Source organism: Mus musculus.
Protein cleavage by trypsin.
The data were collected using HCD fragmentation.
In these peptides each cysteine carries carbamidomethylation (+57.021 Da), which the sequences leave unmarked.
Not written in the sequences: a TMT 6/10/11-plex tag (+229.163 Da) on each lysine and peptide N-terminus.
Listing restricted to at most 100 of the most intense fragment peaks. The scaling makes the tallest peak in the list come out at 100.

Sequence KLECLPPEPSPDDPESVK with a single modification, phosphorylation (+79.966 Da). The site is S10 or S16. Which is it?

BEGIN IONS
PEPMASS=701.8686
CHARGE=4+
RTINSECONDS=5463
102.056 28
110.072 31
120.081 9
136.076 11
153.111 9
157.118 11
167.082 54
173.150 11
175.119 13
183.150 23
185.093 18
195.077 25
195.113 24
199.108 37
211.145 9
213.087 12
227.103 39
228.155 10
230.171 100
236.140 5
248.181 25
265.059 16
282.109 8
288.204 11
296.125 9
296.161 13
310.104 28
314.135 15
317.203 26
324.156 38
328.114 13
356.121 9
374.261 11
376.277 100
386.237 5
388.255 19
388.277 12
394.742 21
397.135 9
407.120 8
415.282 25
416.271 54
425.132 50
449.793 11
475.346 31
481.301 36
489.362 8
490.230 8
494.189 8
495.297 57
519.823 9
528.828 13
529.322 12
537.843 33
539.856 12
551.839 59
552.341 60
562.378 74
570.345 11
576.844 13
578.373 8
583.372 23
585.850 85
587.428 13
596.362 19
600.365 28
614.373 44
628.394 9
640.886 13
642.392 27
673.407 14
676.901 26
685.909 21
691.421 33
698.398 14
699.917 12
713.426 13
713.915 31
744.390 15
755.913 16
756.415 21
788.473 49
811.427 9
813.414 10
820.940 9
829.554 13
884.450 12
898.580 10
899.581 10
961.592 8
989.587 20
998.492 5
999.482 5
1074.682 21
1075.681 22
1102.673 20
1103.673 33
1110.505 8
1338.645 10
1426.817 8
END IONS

site: S10 | peptide: KLECLPPEPS[+79.9663]PDDPESVK. What is seen for y3 at 562.378, y4 at 691.421 and y5 at 788.473 fits S10 and does not fit S16.

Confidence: 99%
Labelled peaks: 102.056 (immonium E), 230.171 (tag ion), 296.125 (int. PES-H2O), 314.135 (int. PES), 324.156 (int. PPE), 328.114 (int. PDD), 376.277 (y1), 394.742 (y5^2+), 415.282 (b3^2+), 475.346 (y2), 495.297 (b4^2+), 551.839 (b5^2+), 552.341 (b5^2+ isotope), 562.378 (y3), 587.428 (b1), 600.365 (b6^2+), 673.407 (y4-H2O), 691.421 (y4), 788.473 (y5), 829.554 (b3), 961.592 (a4), 989.587 (b4), 1074.682 (a5), 1075.681 (a5 isotope), 1102.673 (b5)